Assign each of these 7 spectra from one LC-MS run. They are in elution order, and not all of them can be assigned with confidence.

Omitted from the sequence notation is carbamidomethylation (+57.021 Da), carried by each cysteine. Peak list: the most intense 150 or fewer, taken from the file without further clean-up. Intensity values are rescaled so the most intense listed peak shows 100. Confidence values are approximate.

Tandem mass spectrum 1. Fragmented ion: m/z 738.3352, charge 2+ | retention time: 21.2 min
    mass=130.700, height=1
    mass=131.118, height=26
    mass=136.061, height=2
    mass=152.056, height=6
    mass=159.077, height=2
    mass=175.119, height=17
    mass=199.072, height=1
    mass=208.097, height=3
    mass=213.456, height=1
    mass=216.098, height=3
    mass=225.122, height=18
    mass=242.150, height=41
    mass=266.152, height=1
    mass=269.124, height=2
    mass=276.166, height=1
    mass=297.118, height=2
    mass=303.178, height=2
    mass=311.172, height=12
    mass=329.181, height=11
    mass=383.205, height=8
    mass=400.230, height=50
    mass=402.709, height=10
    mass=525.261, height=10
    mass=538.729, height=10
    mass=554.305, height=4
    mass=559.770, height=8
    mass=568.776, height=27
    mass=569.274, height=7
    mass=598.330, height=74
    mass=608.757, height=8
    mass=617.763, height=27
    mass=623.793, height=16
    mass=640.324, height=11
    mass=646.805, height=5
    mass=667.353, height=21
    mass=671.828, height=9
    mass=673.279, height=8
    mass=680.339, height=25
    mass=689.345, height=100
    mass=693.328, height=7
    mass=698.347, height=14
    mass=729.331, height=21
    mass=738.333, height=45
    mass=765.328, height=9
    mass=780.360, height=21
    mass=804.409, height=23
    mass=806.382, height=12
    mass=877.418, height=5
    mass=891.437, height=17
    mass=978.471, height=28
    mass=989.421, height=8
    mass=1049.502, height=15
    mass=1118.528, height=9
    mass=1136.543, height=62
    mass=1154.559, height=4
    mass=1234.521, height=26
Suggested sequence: LQSASSHS[Phospho]PTPQR
Posterior probability: 0.99
Calculated monoisotopic mass: 1474.6566 Da; Neutral mass: 1474.656 Da
Explained peaks:
| m/z | ion |
|---|---|
| 689.345 | prec-H3PO4²⁺ |
| 598.330 | y5 |
| 1136.543 | y11-H3PO4 |
| 400.230 | y3 |
| 738.333 | prec²⁺ |
| 242.150 | b2 |
| 978.471 | b10-H3PO4 |
| 617.763 | y11²⁺ |
| 568.776 | y11-H3PO4²⁺ |
| 1234.521 | y11 |
| 804.409 | y7-H3PO4 |
| 780.360 | b8-H3PO4 |
| 729.331 | prec-H2O²⁺ |
| 667.353 | y6-H3PO4 |
| 225.122 | b2-NH3 |
| 175.119 | y1 |
| 891.437 | y8-H3PO4 |
| 1049.502 | y10-H3PO4 |
| 311.172 | b3-H2O |
| 329.181 | b3 |
| 525.261 | y10-H3PO4²⁺ |
| 538.729 | b10²⁺ |
| 402.709 | y7-H3PO4²⁺ |
| 765.328 | y6 |
| 383.205 | y3-NH3 |
| 989.421 | y8 |
| 673.279 | y12-NH3²⁺ |
| 608.757 | y11-H2O²⁺ |
| 569.274 | y11-H3PO4²⁺ 13C |
| 693.328 | b7-H2O |
| 877.418 | b9-H3PO4 |
| 216.098 | QS internal |
| 303.178 | y2 |
| 159.077 | SA internal |

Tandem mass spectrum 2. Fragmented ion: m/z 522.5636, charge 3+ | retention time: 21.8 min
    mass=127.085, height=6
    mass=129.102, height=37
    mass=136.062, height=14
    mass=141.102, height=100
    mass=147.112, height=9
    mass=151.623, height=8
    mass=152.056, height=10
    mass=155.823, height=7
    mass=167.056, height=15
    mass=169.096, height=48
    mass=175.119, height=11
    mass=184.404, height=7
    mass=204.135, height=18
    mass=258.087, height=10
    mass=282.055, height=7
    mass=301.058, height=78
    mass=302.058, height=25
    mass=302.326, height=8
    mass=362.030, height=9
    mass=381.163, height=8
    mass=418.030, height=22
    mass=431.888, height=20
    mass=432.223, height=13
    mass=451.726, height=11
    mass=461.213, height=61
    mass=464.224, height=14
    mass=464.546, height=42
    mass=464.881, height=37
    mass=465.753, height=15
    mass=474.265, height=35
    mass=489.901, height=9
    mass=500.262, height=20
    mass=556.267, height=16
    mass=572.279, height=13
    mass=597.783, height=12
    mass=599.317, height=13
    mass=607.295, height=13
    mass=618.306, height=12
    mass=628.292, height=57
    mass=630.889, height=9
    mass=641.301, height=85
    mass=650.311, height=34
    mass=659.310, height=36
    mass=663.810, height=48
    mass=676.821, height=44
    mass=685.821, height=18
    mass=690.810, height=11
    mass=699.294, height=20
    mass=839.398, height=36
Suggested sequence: PAS[Phospho]GPSSRPTSPCGK
Posterior probability: 0.55
Next best: PASGPSSRPTS[Phospho]PCGK [0.15]; PASGPS[Phospho]SRPTSPCGK [0.10]; PASGPSS[Phospho]RPTSPCGK [0.05]; something else [0.15]
Neutral mass: 1564.669 Da
Explained peaks for the first candidate:
| m/z | ion |
|---|---|
| 141.102 | a2 |
| 461.213 | y4 |
| 169.096 | b2 |
| 129.102 | y1-H2O |
| 650.311 | y13-H3PO4²⁺ |
| 699.294 | y13²⁺ |
| 685.821 | y14-H3PO4²⁺ |
| 204.135 | y2 |
| 451.726 | y8²⁺ |
| 147.112 | y1 |
| 489.901 | prec-H3PO4³⁺ |

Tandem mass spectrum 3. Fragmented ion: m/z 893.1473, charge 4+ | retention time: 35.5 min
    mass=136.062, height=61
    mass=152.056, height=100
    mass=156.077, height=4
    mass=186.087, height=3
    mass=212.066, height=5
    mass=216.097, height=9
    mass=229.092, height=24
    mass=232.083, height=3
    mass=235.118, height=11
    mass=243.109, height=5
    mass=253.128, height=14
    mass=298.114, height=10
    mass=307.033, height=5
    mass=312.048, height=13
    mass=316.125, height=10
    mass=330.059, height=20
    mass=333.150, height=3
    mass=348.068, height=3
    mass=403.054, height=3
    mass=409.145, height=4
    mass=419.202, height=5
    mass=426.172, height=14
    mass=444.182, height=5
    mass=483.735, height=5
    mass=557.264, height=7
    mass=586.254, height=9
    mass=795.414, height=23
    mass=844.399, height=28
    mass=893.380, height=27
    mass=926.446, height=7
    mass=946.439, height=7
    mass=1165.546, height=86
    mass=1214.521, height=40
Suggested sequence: NNSQIASGQNQPQAAAGSHQLSMGQPHNAAGPS[Phospho]PH
Posterior probability: 0.90
Calculated monoisotopic mass: 3568.5652 Da; Neutral mass: 3568.560 Da
Explained peaks:
| m/z | ion |
|---|---|
| 1165.546 | y24-H3PO4²⁺ |
| 1214.521 | y24²⁺ |
| 229.092 | b2 |
| 426.172 | b4-H2O |
| 253.128 | y2 |
| 235.118 | y2-H2O |
| 316.125 | b3 |
| 298.114 | b3-H2O |
| 216.097 | SQ internal |
| 946.439 | y19-H3PO4²⁺ |
| 557.264 | b5 |
| 212.066 | b2-NH3 |
| 444.182 | b4 |
| 483.735 | y10-H3PO4²⁺ |
| 243.109 | QN internal |
| 419.202 | y4-H3PO4 |
| 156.077 | y1 |
| 186.087 | GQ internal |

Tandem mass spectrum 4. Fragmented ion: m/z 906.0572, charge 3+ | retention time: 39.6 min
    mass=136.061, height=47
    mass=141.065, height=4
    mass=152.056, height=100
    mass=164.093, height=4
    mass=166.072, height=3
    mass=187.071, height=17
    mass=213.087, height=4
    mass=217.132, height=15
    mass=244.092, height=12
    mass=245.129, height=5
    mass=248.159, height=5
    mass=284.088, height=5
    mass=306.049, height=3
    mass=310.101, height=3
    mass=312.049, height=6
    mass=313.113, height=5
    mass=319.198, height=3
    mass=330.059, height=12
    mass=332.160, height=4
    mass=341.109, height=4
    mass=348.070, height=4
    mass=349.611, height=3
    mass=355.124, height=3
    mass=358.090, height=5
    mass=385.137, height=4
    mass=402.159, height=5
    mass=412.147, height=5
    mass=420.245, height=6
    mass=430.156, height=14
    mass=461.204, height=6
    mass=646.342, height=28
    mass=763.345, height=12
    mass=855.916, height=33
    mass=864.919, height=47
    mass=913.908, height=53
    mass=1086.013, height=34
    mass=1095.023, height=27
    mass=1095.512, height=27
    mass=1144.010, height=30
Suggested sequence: GEGDAPFS[Phospho]EPGTTSTQ[Deamidated]RPSSPETATK
Posterior probability: 0.90
Calculated monoisotopic mass: 2715.1549 Da; Neutral mass: 2715.150 Da
Explained peaks:
| m/z | ion |
|---|---|
| 864.919 | y17-H2O²⁺ |
| 1144.010 | y21²⁺ |
| 646.342 | y6 |
| 1095.023 | y21-H3PO4²⁺ |
| 187.071 | b2 |
| 430.156 | b5 |
| 244.092 | b3 |
| 420.245 | y4 |
| 412.147 | b5-H2O |
| 402.159 | a5 |
| 248.159 | y2 |
| 341.109 | b4-H2O |
| 319.198 | y3 |

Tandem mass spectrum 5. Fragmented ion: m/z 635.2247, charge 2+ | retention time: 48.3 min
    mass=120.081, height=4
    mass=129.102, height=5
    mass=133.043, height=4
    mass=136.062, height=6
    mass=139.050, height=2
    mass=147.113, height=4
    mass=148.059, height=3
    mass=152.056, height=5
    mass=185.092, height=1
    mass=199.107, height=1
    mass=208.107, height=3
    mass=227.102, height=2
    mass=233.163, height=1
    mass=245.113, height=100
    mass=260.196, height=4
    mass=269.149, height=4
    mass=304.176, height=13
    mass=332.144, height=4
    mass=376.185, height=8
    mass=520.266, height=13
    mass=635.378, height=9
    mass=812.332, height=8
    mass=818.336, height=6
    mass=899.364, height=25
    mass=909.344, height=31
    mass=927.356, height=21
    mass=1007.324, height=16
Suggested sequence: RFS[Phospho]FCCSPE
Posterior probability: 0.98
Calculated monoisotopic mass: 1268.4355 Da; Neutral mass: 1268.435 Da
Explained peaks:
| m/z | ion |
|---|---|
| 245.113 | y2 |
| 927.356 | b7-H3PO4 |
| 1007.324 | b7-H2O |
| 304.176 | b2 |
| 520.266 | b4-H3PO4 |
| 133.043 | imm. C(cam) |
| 332.144 | y3 |
| 120.081 | imm. F |
| 148.059 | y1 |
| 227.102 | y2-H2O |
| 185.092 | SP internal |

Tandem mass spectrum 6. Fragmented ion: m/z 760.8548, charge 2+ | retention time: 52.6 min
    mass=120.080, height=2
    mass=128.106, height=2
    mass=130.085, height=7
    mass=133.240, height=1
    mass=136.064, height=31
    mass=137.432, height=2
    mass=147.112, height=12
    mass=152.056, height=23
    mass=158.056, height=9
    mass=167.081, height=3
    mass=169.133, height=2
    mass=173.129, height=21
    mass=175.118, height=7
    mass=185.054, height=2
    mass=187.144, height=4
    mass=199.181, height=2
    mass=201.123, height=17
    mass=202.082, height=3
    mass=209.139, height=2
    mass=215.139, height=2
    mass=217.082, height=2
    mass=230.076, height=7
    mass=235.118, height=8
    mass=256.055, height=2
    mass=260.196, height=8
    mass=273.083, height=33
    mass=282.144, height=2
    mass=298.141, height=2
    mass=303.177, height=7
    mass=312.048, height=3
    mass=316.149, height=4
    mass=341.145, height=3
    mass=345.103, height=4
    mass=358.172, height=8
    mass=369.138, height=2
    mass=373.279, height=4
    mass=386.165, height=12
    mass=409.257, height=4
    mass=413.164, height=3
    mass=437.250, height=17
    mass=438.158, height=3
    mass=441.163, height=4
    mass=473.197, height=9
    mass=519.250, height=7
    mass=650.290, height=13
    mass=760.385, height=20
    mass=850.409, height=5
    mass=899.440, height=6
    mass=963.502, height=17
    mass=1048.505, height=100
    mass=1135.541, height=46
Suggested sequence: [Carbamyl]-NDLSPTTVMSEGAR
Posterior probability: 0.85
Next best: something else [0.15]
Calculated monoisotopic mass: 1519.6937 Da; Neutral mass: 1519.695 Da
Explained peaks:
| m/z | ion |
|---|---|
| 1048.505 | y10 |
| 1135.541 | y11 |
| 273.083 | b2 |
| 173.129 | LS-CO internal |
| 201.123 | LS internal |
| 650.290 | y6 |
| 386.165 | b3 |
| 158.056 | b1 |
| 473.197 | b4 |
| 358.172 | a3 |
| 519.250 | y5 |
| 175.118 | y1 |
| 303.177 | y3 |
| 850.409 | y8 |
| 316.149 | DLS internal |
| 369.138 | b3-NH3 |
| 298.141 | DLS-H2O internal |
| 256.055 | b2-NH3 |
| 217.082 | SE internal |

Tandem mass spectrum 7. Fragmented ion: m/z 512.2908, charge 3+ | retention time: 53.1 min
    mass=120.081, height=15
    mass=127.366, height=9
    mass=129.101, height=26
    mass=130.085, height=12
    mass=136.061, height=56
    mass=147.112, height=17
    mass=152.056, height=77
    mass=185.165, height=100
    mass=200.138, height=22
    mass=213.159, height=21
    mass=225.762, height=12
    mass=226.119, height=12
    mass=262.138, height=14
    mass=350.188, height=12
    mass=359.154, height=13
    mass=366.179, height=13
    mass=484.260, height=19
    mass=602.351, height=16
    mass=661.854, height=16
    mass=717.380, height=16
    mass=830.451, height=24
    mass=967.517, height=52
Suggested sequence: LVNLQHLDLLNN[Deamidated]K
Posterior probability: 0.95
Calculated monoisotopic mass: 1533.8515 Da; Neutral mass: 1533.851 Da
Explained peaks:
| m/z | ion |
|---|---|
| 185.165 | a2 |
| 967.517 | y8 |
| 129.101 | y1-H2O |
| 830.451 | y7 |
| 213.159 | b2 |
| 484.260 | y8²⁺ |
| 147.112 | y1 |
| 717.380 | y6 |
| 602.351 | y5 |
| 661.854 | y11²⁺ |
| 262.138 | y2 |
| 366.179 | HLD internal |
| 359.154 | y3-NH3 |
| 130.085 | y1-NH3 |
| 350.188 | y6-H2O²⁺ |

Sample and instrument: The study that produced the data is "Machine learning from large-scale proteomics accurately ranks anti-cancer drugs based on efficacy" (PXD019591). The sample derives from Homo sapiens. Recorded for this sample: material: cancer cell line. Enzymatic digestion was performed using trypsin. Data acquired on Q Exactive Plus.